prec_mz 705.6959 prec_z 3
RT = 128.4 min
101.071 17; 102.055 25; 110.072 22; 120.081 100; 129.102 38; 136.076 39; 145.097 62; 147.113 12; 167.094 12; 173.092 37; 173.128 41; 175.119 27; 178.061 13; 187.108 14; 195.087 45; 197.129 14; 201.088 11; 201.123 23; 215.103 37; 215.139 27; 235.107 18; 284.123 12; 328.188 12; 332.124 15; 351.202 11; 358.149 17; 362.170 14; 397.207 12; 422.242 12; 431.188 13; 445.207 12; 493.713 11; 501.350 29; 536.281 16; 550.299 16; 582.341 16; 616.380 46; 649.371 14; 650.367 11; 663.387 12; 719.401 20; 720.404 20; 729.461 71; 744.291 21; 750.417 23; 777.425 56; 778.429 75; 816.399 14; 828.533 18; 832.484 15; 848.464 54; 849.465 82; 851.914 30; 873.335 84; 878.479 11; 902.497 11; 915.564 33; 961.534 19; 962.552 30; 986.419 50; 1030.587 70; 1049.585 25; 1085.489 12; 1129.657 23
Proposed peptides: {"GHYT(+27.99)EGAELVDSVLDVVRK": "high, 85%"}
Calculated monoisotopic mass: 2114.0644 Da
Precursor mass error: +0.7 ppm
Matched intensity: 40%
Backbone bonds with an ion: 13 of 18
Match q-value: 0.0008
Precursor neutral mass: 2114.066 Da
Residues the ladder does not order: G1-H2, T4-E5, G6-A7, V16-R18
Annotation:
ion	m/z
immonium E	102.06
immonium H	110.07
y1-H2O	129.10
immonium Y	136.08
y1	147.11
a2	167.09
b2	195.09
internal-LVD	328.19
b3	358.15
b9²⁺	493.71
y4	501.35
y5	616.38
y6	729.46
b7	744.29
y14²⁺	750.42
y7	828.53
b8	873.34
y8	915.56
b9	986.42
y9	1030.59
b10	1085.49
y10	1129.66

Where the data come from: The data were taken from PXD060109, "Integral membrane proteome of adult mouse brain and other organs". organism=Mus musculus. Sample details: genotype: wild type; material: forebrain; extract: integral membrane fraction (carbonate-extracted); time: adult. Protease used: trypsin.